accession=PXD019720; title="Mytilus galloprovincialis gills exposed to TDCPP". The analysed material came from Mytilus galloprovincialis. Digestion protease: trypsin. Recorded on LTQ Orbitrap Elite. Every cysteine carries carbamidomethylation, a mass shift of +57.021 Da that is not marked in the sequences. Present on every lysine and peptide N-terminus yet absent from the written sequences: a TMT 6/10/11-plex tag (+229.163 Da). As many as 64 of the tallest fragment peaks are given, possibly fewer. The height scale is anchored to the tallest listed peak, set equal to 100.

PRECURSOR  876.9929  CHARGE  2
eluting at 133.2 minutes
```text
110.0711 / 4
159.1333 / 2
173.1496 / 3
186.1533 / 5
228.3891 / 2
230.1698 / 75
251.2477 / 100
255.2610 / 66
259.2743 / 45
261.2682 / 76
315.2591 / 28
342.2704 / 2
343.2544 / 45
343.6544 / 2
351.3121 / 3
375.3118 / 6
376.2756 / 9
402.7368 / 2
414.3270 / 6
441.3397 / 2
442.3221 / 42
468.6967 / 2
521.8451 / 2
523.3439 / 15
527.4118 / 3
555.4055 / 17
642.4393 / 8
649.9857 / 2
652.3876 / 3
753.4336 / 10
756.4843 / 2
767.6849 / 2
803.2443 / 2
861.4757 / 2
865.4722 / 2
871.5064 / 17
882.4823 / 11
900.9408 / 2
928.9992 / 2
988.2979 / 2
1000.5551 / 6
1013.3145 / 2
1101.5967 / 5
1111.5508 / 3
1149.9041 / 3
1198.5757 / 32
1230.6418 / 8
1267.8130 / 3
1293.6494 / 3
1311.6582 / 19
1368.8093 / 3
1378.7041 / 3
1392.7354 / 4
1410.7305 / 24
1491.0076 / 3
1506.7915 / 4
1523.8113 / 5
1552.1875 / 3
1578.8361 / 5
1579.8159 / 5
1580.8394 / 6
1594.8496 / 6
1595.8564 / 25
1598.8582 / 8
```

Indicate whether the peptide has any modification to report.
None to report.

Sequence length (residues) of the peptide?
Residue count: 11.

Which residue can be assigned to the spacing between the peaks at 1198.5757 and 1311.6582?
Difference 113.0825, in line with leucine or isoleucine (L/I) (residue mass 113.0841).

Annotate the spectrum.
{"376.2756": "y1", "523.3439": "y2", "652.3876": "y3", "753.4336": "y4", "882.4823": "y5", "1111.5508": "y7", "1198.5757": "y8", "1311.6582": "y9", "1410.7305": "y10", "343.2544": "b1", "442.3221": "b2", "555.4055": "b3", "642.4393": "b4", "756.4843": "b5", "871.5064": "b6", "1000.5551": "b7", "1101.5967": "b8", "1230.6418": "b9", "1293.6494": "y9-H2O", "1392.7354": "y10-H2O", "315.2591": "a1", "414.3270": "a2", "527.4118": "a3", "230.1698": "intact tag"}

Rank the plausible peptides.
IVISNDETEFK
ID confidence: 0.99

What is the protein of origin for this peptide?
PH domain-containing protein (MGAL_10B044939, A0A8B6BZI0), residues 680 to 690.